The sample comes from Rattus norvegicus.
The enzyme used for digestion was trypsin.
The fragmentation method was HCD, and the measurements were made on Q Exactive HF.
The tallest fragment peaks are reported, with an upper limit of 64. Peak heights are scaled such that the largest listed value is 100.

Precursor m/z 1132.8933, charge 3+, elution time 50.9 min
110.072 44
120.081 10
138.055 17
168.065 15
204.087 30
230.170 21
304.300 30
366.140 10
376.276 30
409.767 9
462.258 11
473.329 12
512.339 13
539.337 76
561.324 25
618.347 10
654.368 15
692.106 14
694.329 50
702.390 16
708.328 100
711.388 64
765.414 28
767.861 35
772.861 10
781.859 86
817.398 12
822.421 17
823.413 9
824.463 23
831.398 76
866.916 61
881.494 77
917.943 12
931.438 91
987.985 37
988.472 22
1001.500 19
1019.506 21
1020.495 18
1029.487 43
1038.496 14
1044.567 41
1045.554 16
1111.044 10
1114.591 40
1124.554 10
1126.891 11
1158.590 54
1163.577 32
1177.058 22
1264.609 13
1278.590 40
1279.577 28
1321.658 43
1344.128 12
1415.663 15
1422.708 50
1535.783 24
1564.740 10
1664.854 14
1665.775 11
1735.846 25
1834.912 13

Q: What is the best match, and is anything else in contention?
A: (+229.16)-TMVGFGPEDDHFVAELTYNYGIGDYK(+229.16)
How sure: 0.99

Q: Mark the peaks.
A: immonium H = 110.072 | immonium F = 120.081 | cleaved tag = 230.170 | y1 = 376.276 | b2 = 462.258 | y2 = 539.337 | b3 = 561.324 | b4 = 618.347 | y3 = 654.368 | b11++ = 708.328 | y4 = 711.388 | b5 = 765.414 | b12-H2O++ = 772.861 | b12++ = 781.859 | y5 = 824.463 | b13++ = 831.398 | b14++ = 866.916 | y6 = 881.494 | b15++ = 931.438 | b16++ = 987.985 | b17-H2O++ = 1029.487 | b17++ = 1038.496 | y7 = 1044.567 | b18-H2O++ = 1111.044 | precursor-H2O+++ = 1126.891 | y8 = 1158.590 | b9 = 1163.577 | b19++ = 1177.058 | b10 = 1278.590 | y20-NH3++ = 1279.577 | y9 = 1321.658 | b11 = 1415.663 | y10 = 1422.708 | y11 = 1535.783 | y12 = 1664.854 | y13 = 1735.846 | y14 = 1834.912

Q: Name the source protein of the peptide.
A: Glyoxalase domain-containing protein 4 (Glod4, Q5I0D1), residues 56 to 81.

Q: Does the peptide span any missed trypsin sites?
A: Missed sites: 0.

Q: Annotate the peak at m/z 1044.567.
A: m/z 1044.567 is y7: the last 7 residues (YGIGDYK), charge 1+.

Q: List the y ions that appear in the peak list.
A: y1, y2, y3, y4, y5, y6, y7, y8, y9, y10, y11, y12, y13 and y14.